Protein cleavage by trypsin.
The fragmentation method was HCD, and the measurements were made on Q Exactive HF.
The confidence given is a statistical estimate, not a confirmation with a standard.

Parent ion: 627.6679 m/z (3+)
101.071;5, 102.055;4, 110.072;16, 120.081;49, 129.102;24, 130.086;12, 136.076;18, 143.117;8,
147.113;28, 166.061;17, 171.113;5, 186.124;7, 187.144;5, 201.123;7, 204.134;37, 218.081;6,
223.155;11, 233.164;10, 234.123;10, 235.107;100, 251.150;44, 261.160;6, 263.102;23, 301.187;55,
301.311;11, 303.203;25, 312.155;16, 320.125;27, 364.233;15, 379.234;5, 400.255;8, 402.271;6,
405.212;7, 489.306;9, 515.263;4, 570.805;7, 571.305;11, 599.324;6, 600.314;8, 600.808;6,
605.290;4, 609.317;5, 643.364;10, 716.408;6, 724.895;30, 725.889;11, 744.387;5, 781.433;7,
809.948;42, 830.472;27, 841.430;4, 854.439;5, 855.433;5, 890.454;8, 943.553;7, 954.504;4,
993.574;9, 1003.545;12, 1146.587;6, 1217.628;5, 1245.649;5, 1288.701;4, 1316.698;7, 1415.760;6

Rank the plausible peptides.
N(deam)FGLYNERVGNLTVVGK (0.98)

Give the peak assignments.
102.055 E immonium
120.081 F immonium
129.102 y1-H2O
130.086 y1-NH3
136.076 Y immonium
143.117 GL-CO internal
147.113 y1
171.113 GL internal
186.124 y2-H2O
201.123 TV internal
204.134 y2
235.107 a2
263.102 b2
303.203 y3
320.125 b3
402.271 y4
643.364 y12(2+)
724.895 y13(2+)
781.433 y14(2+)
809.948 y15(2+)

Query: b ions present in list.
b2 and b3.

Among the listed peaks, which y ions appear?
y1, y2, y3, y4, y12, y13, y14 and y15.

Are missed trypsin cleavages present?
1, on the C-terminal side of R8.

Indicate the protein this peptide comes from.
Aspartate aminotransferase, cytoplasmic (Got1, P05201), residues 260 to 276.